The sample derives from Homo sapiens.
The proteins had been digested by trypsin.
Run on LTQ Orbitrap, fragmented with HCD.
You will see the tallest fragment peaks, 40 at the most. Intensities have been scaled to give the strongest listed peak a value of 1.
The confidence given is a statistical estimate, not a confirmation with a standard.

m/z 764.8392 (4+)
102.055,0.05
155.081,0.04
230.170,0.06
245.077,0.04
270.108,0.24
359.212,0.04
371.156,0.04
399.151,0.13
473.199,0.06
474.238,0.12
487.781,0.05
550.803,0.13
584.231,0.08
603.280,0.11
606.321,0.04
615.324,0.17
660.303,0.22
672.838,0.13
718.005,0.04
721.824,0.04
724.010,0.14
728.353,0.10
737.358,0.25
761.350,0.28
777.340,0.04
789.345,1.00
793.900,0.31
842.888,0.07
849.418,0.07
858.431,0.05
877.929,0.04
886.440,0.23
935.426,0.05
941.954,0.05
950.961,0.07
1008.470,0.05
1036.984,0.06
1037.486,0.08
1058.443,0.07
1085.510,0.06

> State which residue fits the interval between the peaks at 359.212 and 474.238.
Gap 115.026: aspartate (D), residue mass 115.027.

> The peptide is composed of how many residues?
Residues: 23.

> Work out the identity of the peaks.
487.781 -> y6^2 | 721.824 -> y10^2 | 842.888 -> y12^2 +LE | 935.426 -> y14^2 +GQ | 359.212 -> b1 +[TMT6plex]-E | 474.238 -> b2 +D | 603.280 -> b3 +E | 660.303 -> b4 +G | 789.345 -> b5 +E | 1058.443 -> b8 +PGD | 550.803 -> y8-H3PO4^2 | 615.324 -> y9-H3PO4^2 | 672.838 -> y10-H3PO4^2 | 737.358 -> y11-H3PO4^2 | 777.340 -> y11-H2O^2 | 793.900 -> y12-H3PO4^2 | 886.440 -> y14-H3PO4^2 | 950.961 -> y15-H3PO4^2 | 1008.470 -> y16-H3PO4^2 | 1036.984 -> y17-H3PO4^2 | 1085.510 -> y18-H3PO4^2 | 761.350 -> a5 | 155.081 -> internal PG | 245.077 -> internal DE | 270.108 -> internal PGD | 399.151 -> internal EPGD | 584.231 -> internal PGDEGQ | 102.055 -> imm E | 230.170 -> tag ion | 1037.486 -> y17-H3PO4^2 isotope

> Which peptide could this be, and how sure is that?
#1 [TMT6plex]-EDEGEPGDEGQLEDEGS[Phospho]QEK[TMT6plex]QGR (prob. 99%)

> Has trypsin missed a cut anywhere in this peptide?
1 skipped, after K20.

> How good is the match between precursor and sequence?
The theoretical m/z is 764.8397, which gives an error of -0.7 ppm.

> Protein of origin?
Transcription elongation factor A protein-like 3 (TCEAL3, Q969E4), residues 49 to 71.

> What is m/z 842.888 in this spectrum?
m/z 842.888 represents y12^2, namely the last 12 residues (LEDEGSQEKQGR), charge 2+.